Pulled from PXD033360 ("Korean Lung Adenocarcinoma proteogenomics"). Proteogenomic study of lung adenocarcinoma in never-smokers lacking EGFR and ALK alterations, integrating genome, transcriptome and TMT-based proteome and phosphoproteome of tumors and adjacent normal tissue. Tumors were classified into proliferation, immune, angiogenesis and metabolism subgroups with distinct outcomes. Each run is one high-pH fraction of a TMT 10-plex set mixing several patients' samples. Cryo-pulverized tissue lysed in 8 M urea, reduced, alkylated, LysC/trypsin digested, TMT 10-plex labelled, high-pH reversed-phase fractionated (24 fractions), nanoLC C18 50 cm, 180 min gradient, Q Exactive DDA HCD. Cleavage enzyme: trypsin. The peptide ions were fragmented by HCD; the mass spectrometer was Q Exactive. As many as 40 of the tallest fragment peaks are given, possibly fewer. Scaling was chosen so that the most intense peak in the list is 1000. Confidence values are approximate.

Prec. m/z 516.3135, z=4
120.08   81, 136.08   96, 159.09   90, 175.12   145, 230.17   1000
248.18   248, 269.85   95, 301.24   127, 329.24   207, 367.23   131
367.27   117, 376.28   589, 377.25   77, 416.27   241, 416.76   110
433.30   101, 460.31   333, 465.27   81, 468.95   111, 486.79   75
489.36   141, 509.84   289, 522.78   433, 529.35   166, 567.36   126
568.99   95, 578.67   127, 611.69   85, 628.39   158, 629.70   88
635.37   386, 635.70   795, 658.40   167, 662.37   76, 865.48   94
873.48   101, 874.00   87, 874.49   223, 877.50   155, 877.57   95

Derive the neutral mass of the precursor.
From (m/z − 1.00728) × 4 we get 2061.225 Da.

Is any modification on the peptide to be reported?
Yes. To be listed: a TMT 6/10/11-plex tag on the N-terminus, a TMT 6/10/11-plex tag on K10 and a TMT 6/10/11-plex tag on K11.

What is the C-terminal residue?
Lysine, K.

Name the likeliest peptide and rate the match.
[TMT6plex]-VSLERDDVWK[TMT6plex]K[TMT6plex]
Conf.: firm

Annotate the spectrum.
159.09: immonium W, 230.17: whole tag, 301.24: a1, 329.24: b1, 367.27: y2(2+), 376.28: y1, 416.27: b2, 460.31: y3(2+), 465.27: b6(2+), 468.95: y7(3+), 509.84: y4(2+), 522.78: b7(2+), 529.35: b3, 567.36: y5(2+), 578.67: y10(3+), 658.40: b4

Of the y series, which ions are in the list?
y1, y2, y3, y4, y5, y7 and y10.

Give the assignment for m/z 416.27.
The peak at m/z 416.27 comes from b2, that is, the first 2 residues (VS), charge 1+.

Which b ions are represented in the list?
b1, b2, b3, b4, b6 and b7.